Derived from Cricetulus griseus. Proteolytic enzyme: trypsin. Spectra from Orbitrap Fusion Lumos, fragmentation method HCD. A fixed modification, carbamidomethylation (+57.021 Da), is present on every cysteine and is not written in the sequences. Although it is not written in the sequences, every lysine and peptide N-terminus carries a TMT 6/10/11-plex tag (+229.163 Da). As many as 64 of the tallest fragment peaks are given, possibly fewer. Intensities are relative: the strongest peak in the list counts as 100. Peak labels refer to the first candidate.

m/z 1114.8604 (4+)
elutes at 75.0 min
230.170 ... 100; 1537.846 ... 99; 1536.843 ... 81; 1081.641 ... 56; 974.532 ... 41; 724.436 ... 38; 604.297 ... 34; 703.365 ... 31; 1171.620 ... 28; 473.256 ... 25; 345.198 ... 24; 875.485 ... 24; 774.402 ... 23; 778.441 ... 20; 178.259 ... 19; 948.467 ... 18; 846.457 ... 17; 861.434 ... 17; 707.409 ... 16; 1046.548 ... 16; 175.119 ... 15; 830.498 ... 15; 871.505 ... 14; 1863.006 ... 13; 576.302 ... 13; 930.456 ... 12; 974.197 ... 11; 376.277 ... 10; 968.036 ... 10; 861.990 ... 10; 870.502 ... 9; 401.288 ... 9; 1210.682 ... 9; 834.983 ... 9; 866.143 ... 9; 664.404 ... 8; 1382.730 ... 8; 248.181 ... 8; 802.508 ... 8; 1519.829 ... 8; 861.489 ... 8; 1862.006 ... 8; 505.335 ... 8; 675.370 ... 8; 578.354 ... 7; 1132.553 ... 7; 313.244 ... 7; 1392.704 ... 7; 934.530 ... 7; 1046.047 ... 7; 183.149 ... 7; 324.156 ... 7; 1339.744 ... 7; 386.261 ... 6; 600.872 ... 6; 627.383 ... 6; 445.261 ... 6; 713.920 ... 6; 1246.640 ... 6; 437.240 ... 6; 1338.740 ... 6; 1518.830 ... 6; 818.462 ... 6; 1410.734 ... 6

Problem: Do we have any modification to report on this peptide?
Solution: Negative.

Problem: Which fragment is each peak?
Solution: 175.119 y1, 230.170 whole tag, 324.156 int(PPE), 345.198 b1, 401.288 y3, 437.240 int(PPEL), 445.261 a2, 473.256 b2, 505.335 int(FK), 576.302 a3, 604.297 b3, 627.383 y5, 675.370 a4, 703.365 b4, 707.409 y6-NH3, 724.436 y6, 774.402 b5, 802.508 int(PSLFK), 846.457 int(PEDFK), 861.434 b6, 871.505 y7, 875.485 b12 2+, 930.456 b7-H2O, 948.467 b7, 974.197 b20 3+, 1046.047 b15 2+, 1046.548 b15 2+ M+1, 1081.641 y9, 1132.553 b9, 1210.682 y10, 1338.740 y11, 1339.744 y11 M+1, 1392.704 b11, 1518.830 y13-H2O, 1519.829 y13-NH3, 1536.843 y13, 1537.846 y13 M+1, 1862.006 y16, 1863.006 y16 M+1

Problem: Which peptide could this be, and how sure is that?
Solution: DQMVASSPSLFKPEDFKPLDPTQEPIFPPELLR
Assignment confidence: 99%

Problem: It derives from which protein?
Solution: Xanthine dehydrogenase/oxidase (H671_7g18408, A0A061I0X3), residues 273 to 305; it is shared, with other genes numbering 1.

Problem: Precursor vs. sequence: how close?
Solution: The mass error is +2.6 ppm, as the calculated m/z is 1114.8575.

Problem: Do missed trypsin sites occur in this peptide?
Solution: The peptide contains none.

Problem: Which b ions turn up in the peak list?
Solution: b1, b2, b3, b4, b5, b6, b7, b9, b11, b12, b15 and b20.